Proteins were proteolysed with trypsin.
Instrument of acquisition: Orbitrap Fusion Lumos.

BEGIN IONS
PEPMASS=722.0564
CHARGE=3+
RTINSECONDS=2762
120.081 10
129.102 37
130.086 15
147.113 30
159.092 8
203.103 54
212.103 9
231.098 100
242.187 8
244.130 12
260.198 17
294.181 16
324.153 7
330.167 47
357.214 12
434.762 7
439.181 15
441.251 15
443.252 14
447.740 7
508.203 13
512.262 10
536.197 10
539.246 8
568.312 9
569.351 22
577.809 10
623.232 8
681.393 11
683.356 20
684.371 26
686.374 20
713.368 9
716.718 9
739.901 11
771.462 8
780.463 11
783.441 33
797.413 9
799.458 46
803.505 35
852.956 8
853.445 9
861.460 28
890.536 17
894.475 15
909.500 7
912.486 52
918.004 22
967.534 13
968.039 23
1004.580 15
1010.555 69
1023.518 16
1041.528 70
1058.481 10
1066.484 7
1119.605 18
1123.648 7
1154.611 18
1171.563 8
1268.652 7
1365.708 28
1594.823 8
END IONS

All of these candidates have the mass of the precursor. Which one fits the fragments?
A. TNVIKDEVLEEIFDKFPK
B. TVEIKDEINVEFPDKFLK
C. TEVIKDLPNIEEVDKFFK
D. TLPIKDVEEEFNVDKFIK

Option C: TEVIKDLPNIEEVDKFFK.

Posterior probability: 0.99
Ions assigned:
imm. F: 120.081
y1-H2O: 129.102
y1-NH3: 130.086
y1: 147.113
a2: 203.103
int PN: 212.103
b2: 231.098
int IK: 242.187
int KD: 244.130
y2: 294.181
b3: 330.167
int IKD: 357.214
y3: 441.251
b4: 443.252
y7-H2O++: 447.740
y8-H2O++: 512.262
y4: 569.351
y9++: 577.809
y11++: 683.356
y5: 684.371
b6: 686.374
y12++: 739.901
a7: 771.462
y6: 783.441
y13++: 797.413
b7: 799.458
y14++: 861.460
y7-H2O: 894.475
y7: 912.486
y15++: 918.004
y16++: 967.534
y16++ iso1: 968.039
b9: 1010.555
y8-H2O: 1023.518
y8: 1041.528
b10: 1123.648
y9: 1154.611
y10: 1268.652
y11: 1365.708